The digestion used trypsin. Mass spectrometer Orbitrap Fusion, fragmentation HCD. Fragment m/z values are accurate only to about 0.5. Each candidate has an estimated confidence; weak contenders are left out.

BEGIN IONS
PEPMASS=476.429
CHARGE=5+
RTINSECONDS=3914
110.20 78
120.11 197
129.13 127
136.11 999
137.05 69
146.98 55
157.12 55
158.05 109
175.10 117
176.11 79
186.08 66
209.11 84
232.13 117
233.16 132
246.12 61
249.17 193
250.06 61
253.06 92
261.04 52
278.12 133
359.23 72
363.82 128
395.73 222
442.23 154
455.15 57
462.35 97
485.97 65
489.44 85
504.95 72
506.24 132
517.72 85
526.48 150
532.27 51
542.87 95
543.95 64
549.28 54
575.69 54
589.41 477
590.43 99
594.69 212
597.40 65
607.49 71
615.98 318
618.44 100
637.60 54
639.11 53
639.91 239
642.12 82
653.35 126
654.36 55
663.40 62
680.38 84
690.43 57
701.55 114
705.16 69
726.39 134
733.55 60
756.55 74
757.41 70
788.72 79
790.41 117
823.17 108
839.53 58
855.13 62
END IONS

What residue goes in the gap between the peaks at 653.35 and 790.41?
The gap comes to 137.06. The residue that fits is histidine (H), residue mass 137.06.

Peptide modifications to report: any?
Yes. Reportable: oxidation on M17.

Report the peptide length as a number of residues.
20 residues in total.

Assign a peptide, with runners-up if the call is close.
LYNAAHDQGMKDMLHFM[Oxidation]IAR
Confidence: near certain

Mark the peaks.
imm(H) (110.20) | imm(F) (120.11) | imm(Y) (136.11) | y1-H2O (157.12) | y1-NH3 (158.05) | y1 (175.10) | y2 (246.12) | a2 (249.17) | y3 (359.23) | y6^2+ (395.73) | b4 (462.35) | y12^3+ or y4-NH3 (489.44) | y4 (506.24) | y8^2+ (517.72) | y5 (653.35) | y5 iso1 (654.36) | y18^3+ (701.55) | y12^2+ (733.55) | y6 (790.41)

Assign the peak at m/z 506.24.
That's y4 at m/z 506.24, in other words the last 4 residues (MIAR), charge 1+.

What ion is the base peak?
The signal at m/z 136.11 corresponds to imm(Y), namely the immonium ion of tyrosine.

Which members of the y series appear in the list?
y1, y2, y3, y4, y5, y6, y8, y12 and y18.

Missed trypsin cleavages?
Count: 1. Location: after K11.